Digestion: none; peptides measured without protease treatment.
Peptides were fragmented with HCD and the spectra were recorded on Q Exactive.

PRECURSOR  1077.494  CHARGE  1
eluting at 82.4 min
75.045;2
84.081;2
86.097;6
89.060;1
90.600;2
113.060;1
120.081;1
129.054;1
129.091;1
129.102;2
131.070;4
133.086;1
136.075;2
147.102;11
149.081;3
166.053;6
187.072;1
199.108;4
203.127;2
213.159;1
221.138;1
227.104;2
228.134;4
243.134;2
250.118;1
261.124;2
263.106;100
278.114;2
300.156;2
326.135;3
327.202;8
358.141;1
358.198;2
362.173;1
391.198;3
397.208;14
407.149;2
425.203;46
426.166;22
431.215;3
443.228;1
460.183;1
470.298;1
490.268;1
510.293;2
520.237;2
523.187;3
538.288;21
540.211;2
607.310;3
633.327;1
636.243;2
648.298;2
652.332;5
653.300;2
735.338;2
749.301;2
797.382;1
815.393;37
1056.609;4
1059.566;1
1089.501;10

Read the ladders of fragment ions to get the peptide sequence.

The precursor, m/z 1077.494 with charge state 1+, has neutral mass 1076.487 Da.

Reading from the C-terminal end, the y series starts at water plus a proton (19.018):
y1 166.053: +147.035 = M(+15.99)
y2 263.106: +97.053 = P
y3 426.166: +163.060 = Y
y4 540.211: +114.045 = N
y5 653.300: +113.089 = L/I
Gap between the last y ion and the whole peptide (MH+): 424.19 = a stretch that the mass alone does not identify

In the b series, reading runs from the N-terminus and begins at a proton (1.007):
b ion 326.135: +325.128 = a stretch that the mass alone does not identify
b ion 425.203: +99.068 = V
b ion 538.288: +113.085 = L/I
b ion 652.332: +114.044 = N
b ion 815.393: +163.061 = Y
Subtract the last b ion from the whole peptide (MH+, less water): 244.09 = perhaps M(+15.99) + P (order unknown)

Combined: <325.128>VLNYPM(+15.99). These steps give only the mass of each gap. L stands for leucine or isoleucine, which have the same mass.

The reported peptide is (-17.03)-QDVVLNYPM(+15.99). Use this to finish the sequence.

325.128 = (-17.03)-QDV (calculated 325.127)
The whole peptide comes to 1076.485 Da, against 1076.487 measured.

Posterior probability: 99%
Ions assigned: y1 +M(+15.99) = 166.053, y2 +P = 263.106, y3 +Y = 426.166, y4 +N = 540.211, y5 +L = 653.300, b3 +(-17.03)-QDV = 326.135, b4 +V = 425.203, b5 +L = 538.288, b6 +N = 652.332, b7 +Y = 815.393, y2-CH4SO = 199.108, y3-CH4SO = 362.173, y4-NH3 = 523.187, y6-NH3 = 735.338, b7-H2O = 797.382, a4 = 397.208, a5 = 510.293, int(VL) = 213.159, int(LN) = 228.134, int(NY-CO) = 250.118, int(YP) = 261.124, int(NY) = 278.114, int(VLN) = 327.202, int(LNY) = 391.198, int(VLNY) = 490.268, L/I immonium = 86.097, Y immonium = 136.075